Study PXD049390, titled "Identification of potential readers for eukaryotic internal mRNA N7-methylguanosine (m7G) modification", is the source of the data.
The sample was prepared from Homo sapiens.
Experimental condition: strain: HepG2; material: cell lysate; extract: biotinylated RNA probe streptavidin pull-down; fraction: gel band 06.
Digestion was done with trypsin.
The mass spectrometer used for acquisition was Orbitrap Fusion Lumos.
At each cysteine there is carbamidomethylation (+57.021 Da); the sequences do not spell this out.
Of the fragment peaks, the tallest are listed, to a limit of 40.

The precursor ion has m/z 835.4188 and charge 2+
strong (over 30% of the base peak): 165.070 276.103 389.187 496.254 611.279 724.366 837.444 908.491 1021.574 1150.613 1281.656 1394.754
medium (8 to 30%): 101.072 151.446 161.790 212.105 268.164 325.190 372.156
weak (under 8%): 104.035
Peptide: M[+15.9949]QLMELAILN[+0.9840]GTYR
Probability correct: 99%
Precursor error: +0.9 ppm | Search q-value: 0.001 | Organism: Homo sapiens | Precursor neutral mass: 1668.823 Da | Order not fixed by the main ion series: M1-Q2, G11-R14
Annotated peaks: 101.072 [imm Q] | 212.105 [b2-CH4SO] | 276.103 [b2] | 325.190 [b3-CH4SO] | 389.187 [b3] | 496.254 [y4] | 611.279 [y5] | 724.366 [y6] | 837.444 [y7] | 908.491 [y8] | 1021.574 [y9] | 1150.613 [y10] | 1281.656 [y11] | 1394.754 [y12]